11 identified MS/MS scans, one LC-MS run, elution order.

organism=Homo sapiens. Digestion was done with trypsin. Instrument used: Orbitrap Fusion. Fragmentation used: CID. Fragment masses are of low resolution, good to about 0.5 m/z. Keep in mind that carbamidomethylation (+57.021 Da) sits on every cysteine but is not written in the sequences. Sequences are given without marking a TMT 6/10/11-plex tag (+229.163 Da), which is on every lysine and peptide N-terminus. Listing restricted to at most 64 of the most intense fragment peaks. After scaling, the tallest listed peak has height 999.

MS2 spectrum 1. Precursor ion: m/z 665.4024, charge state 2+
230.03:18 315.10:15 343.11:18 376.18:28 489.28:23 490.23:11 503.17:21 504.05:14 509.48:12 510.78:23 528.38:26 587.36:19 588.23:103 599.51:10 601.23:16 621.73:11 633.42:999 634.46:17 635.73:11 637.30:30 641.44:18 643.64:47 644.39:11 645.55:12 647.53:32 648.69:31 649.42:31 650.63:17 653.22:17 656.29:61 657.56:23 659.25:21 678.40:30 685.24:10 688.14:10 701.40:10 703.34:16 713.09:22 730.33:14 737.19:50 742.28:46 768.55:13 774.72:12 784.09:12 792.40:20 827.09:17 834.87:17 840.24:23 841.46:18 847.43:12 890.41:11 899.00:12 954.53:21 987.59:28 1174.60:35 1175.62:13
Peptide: IM[Oxidation]HDVIK
Posterior probability: 0.90
Alternatives: none close
Modifications: oxidation on M2
Chemical formula: C54[13C]8H106N12[15N]2O15S
Backbone bonds with an ion: 5 of 6
Species: Homo sapiens
Marked peaks: 588.23: y3; 656.29: parent-H2O²⁺; 742.28: b4; 987.59: y6; 376.18: y1; 489.28: y2; 840.24: y5; 954.53: b6

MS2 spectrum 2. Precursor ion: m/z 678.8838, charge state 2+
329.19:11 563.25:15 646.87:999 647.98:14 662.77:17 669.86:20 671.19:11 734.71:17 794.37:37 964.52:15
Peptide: VSM[Oxidation]PYASK
Posterior probability: 0.90
Alternatives: none close
Modifications: oxidation on M3
Chemical formula: C55[13C]8H103N11[15N]2O17S
Backbone bonds with an ion: 2 of 7
Species: Homo sapiens
Marked peaks: 794.37: y5; 669.86: parent-H2O²⁺; 563.25: b3; 329.19: b1

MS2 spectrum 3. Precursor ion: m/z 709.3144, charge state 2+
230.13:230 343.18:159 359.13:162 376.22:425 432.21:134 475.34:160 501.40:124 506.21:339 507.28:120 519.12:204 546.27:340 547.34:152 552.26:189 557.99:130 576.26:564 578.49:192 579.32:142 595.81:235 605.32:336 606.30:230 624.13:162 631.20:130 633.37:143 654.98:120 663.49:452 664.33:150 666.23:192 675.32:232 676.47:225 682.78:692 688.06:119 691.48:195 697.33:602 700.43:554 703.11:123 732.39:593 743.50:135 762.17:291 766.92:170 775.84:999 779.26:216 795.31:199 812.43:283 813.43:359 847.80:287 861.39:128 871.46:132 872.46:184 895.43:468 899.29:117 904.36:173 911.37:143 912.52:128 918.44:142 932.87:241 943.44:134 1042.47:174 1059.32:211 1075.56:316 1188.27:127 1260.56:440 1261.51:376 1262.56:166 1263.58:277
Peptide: ECFLCSGCR
Posterior probability: 0.90
Alternatives: none close
Modifications: only the fixed ones
Chemical formula: C54[13C]4H93N16[15N]O18S3
Backbone bonds with an ion: 4 of 8
Species: Homo sapiens
Marked peaks: 700.43: parent-H2O²⁺; 779.26: b4; 1059.32: y8; 519.12: b2; 666.23: b3; 1042.47: y8-NH3; 359.13: b1; 899.29: y7

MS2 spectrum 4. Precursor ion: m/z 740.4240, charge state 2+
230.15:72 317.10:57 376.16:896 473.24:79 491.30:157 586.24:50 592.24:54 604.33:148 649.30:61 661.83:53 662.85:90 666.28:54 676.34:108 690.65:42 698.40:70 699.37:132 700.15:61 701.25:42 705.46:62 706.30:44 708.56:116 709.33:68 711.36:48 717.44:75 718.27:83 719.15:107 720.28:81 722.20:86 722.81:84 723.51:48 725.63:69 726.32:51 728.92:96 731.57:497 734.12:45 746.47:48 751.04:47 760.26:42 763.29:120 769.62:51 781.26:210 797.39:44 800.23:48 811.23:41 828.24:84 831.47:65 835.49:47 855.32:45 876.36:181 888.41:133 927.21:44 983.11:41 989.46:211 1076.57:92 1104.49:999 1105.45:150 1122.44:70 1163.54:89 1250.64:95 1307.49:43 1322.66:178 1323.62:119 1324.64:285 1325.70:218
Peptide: SSSTGNLLDK
Posterior probability: 0.99
Alternatives: none close
Modifications: only the fixed ones
Chemical formula: C57[13C]8H112N14[15N]2O22
Backbone bonds with an ion: 7 of 9
Species: Homo sapiens
Marked peaks: 1104.49: b9; 376.16: y1 or a2; 731.57: parent-H2O²⁺; 989.46: y7 or b8; 876.36: b7; 491.30: y2 or b3; 1105.45: b9+i; 604.33: y3; 888.41: y6; 699.37: y4-H2O; 763.29: b6; 1076.57: y8; 1163.54: y9; 717.44: y4; 831.47: y5; 649.30: b5; 317.10: b1; 592.24: b4; 586.24: y3-H2O

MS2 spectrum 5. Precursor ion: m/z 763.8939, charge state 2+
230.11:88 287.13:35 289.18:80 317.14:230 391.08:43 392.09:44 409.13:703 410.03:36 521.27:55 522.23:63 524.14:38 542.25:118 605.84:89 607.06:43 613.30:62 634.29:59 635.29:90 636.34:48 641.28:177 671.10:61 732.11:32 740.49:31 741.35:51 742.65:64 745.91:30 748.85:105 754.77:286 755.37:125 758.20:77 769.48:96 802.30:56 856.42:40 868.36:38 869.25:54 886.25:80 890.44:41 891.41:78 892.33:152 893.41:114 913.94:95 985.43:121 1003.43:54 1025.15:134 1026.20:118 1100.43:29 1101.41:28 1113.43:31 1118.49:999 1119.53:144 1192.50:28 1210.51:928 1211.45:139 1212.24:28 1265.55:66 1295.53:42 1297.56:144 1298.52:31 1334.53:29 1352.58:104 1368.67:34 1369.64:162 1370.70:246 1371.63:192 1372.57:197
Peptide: SPQVQSFDFSR
Posterior probability: 0.99
Alternatives: none close
Modifications: only the fixed ones
Chemical formula: C65[13C]4H104N17[15N]O21
Backbone bonds with an ion: 10 of 10
Species: Homo sapiens
Marked peaks: 1118.49: b8; 1210.51: y10; 409.13: y3; 754.77: parent-H2O²⁺; 317.14: b1; 641.28: b4; 1119.53: b8+i; 1211.45: y10+i; 985.43: y8; 542.25: b3; 1352.58: b10; 769.48: b5; 605.84: y10²⁺; 289.18: a1; 886.25: y7; 758.20: y6; 1265.55: b9; 613.30: a4; 671.10: y5; 869.25: y7-NH3; 1003.43: b7; 392.09: y3-NH3; 391.08: y3-H2O; 856.42: b6; 868.36: y7-H2O; 410.03: y3+i; 1113.43: y9; 1100.43: b8-H2O; 1334.53: b10-H2O; 1192.50: y10-H2O

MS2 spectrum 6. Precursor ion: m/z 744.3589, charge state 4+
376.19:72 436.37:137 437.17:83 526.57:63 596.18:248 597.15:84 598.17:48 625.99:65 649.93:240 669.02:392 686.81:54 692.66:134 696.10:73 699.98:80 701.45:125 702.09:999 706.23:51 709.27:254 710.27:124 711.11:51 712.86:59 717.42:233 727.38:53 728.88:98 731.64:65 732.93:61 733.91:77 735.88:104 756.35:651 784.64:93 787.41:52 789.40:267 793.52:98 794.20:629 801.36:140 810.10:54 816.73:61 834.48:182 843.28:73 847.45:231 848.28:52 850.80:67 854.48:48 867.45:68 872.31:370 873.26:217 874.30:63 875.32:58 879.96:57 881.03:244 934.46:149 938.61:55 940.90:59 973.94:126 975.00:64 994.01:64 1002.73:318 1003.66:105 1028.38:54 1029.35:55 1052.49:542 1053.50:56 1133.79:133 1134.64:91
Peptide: HQGSELHFPSVQPSDAGVYICTCR
Posterior probability: 0.90
Alternatives: none close
Modifications: only the fixed ones
Chemical formula: C125[13C]4H197N36[15N]O40S2
Backbone bonds with an ion: 7 of 23
Species: Homo sapiens
Marked peaks: 702.09: b18³⁺; 756.35: b19³⁺; 794.20: b20³⁺; 1052.49: b18²⁺; 669.02: b17³⁺; 872.31: y6; 1002.73: b17²⁺; 789.40: b12²⁺; 709.27: y5; 596.18: y4; 881.03: b14²⁺ or b22³⁺; 649.93: b16³⁺; 873.26: y6+i; 1133.79: b19²⁺; 973.94: b16²⁺; 710.27: y5+i; 597.15: y4+i; 699.98: y12²⁺; 938.61: b15²⁺; 1028.38: y8

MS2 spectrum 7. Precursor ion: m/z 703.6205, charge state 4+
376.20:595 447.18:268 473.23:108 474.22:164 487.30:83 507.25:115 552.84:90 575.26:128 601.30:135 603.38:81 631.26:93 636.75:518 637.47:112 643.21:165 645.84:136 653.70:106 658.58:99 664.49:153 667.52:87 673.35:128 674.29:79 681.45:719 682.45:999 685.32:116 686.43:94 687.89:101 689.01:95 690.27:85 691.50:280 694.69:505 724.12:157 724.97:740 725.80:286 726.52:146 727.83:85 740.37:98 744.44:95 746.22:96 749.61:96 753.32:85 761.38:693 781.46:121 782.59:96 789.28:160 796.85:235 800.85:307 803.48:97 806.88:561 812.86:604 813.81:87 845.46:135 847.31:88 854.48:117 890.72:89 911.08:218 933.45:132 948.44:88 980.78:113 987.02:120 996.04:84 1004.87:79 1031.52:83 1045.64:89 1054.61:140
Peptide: QTTAPATMSTAASGTTMGLVEQAK
Posterior probability: 0.99
Alternatives: none close
Modifications: only the fixed ones
Chemical formula: C112[13C]8H205N29[15N]2O41S2
Backbone bonds with an ion: 13 of 23
Species: Homo sapiens
Marked peaks: 682.45: y11²⁺; 724.97: b13²⁺; 681.45: b12²⁺; 761.38: y13²⁺; 376.20: y1; 447.18: y2; 796.85: y14²⁺; 1054.61: b20²⁺; 575.26: y3; 781.46: b6-H2O; 854.48: b16²⁺; 803.48: y5; 631.26: b4; 948.44: b18²⁺; 1031.52: b8; 603.38: y9²⁺ or a4; 1004.87: b19²⁺

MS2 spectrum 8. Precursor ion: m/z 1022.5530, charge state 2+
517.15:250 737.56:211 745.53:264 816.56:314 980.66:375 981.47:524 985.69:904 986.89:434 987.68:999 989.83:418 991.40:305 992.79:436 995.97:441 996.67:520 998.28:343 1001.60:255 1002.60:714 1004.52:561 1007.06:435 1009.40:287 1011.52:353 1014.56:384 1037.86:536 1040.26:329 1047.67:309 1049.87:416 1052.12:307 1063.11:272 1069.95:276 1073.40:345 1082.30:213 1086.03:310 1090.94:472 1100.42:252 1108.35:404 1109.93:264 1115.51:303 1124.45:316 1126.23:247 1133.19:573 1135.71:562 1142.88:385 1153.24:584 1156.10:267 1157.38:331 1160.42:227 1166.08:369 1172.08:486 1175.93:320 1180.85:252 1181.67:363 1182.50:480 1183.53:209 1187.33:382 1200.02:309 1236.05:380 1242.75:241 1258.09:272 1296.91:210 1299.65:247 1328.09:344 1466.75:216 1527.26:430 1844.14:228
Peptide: TDAVEALTALNHYQIR
Posterior probability: 0.90
Alternatives: none close
Modifications: only the fixed ones
Chemical formula: C87[13C]4H147N24[15N]O28
Backbone bonds with an ion: 5 of 15
Species: Homo sapiens
Marked peaks: 1014.56: y8; 816.56: b6; 1115.51: y9; 745.53: b5; 517.15: b3; 1299.65: y11

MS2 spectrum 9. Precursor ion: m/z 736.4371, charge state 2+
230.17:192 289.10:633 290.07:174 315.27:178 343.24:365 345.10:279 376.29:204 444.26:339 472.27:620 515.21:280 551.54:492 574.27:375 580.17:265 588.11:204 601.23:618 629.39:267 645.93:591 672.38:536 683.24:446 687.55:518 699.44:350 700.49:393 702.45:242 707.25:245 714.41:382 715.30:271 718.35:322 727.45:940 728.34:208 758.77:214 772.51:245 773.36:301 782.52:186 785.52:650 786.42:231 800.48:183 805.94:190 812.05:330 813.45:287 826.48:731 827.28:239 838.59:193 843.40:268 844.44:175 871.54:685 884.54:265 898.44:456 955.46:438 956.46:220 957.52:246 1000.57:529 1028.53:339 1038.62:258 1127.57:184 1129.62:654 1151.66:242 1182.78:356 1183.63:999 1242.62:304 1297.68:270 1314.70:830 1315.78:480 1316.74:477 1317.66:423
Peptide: LEEAILGTIGAR
Posterior probability: 0.99
Alternatives: none close
Modifications: only the fixed ones
Chemical formula: C62[13C]4H115N16[15N]O20
Backbone bonds with an ion: 8 of 11
Species: Homo sapiens
Marked peaks: 727.45: parent-H2O²⁺; 871.54: y9; 1129.62: y11; 785.52: b5; 472.27: b2; 601.23: b3; 672.38: b4; 1000.57: y10; 687.55: y7; 898.44: b6; 955.46: b7; 574.27: y6; 343.24: b1; 444.26: a2; 1297.68: b11; 1038.62: b8-H2O; 1151.66: b9-H2O; 786.42: b5+i; 956.46: b7+i; 782.52: y8-H2O; 800.48: y8; 315.27: a1

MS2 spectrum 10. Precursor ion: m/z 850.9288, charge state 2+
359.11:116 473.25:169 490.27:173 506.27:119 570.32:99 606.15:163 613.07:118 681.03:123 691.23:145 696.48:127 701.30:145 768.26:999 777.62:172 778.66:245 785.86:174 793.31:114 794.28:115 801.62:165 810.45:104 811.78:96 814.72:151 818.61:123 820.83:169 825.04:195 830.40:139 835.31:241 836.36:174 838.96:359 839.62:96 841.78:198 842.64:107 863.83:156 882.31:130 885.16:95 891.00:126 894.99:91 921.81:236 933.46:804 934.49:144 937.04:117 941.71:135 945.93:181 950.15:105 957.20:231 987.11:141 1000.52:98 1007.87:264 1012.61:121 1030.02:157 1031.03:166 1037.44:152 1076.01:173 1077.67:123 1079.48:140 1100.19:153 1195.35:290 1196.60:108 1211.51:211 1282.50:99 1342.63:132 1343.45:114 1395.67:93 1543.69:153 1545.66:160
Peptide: EFFDSLNEAIMR
Posterior probability: 0.99
Alternatives: none close
Modifications: only the fixed ones
Chemical formula: C73[13C]4H118N17[15N]O23S
Backbone bonds with an ion: 6 of 11
Species: Homo sapiens
Marked peaks: 768.26: b4; 933.46: y8; 1211.51: b8; 841.78: parent-H2O²⁺; 490.27: y4; 934.49: y8+i; 1342.63: y11; 506.27: b2; 359.11: b1; 1343.45: y11+i; 1282.50: b9; 1395.67: b10

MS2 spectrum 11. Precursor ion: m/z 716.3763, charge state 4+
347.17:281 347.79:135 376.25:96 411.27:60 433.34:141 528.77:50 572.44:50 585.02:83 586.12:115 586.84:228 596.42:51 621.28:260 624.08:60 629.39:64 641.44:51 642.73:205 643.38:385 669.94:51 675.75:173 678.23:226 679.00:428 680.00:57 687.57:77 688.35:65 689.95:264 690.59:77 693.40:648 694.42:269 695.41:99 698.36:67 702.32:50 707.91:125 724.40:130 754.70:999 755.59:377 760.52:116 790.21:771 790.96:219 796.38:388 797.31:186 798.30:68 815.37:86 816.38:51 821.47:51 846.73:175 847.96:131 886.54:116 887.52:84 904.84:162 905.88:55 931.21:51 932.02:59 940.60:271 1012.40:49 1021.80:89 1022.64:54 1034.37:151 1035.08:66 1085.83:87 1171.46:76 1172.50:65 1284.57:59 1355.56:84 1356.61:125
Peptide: TFCGTPDYIAPEIIAYQPYGK
Posterior probability: 0.99
Alternatives: none close
Modifications: only the fixed ones
Chemical formula: C128[13C]8H202N26[15N]2O37S
Backbone bonds with an ion: 12 of 20
Marked peaks: 754.70: y11²⁺; 790.21: y12²⁺; 693.40: y4; 796.38: b5; 347.17: y4²⁺; 694.42: y4+i; 678.23: b10²⁺; 797.31: b5+i; 846.73: y13²⁺; 904.84: b14²⁺; 1034.37: y16²⁺; 433.34: y2; 376.25: y1; 1021.80: b16²⁺; 1085.83: b17²⁺; 1355.56: b10; 585.02: y8²⁺; 1171.46: b8; 1172.50: b8+i; 411.27: y5²⁺; 1284.57: b9; 596.42: y3; 931.21: b15-H2O²⁺; 641.44: y9²⁺; 821.47: y5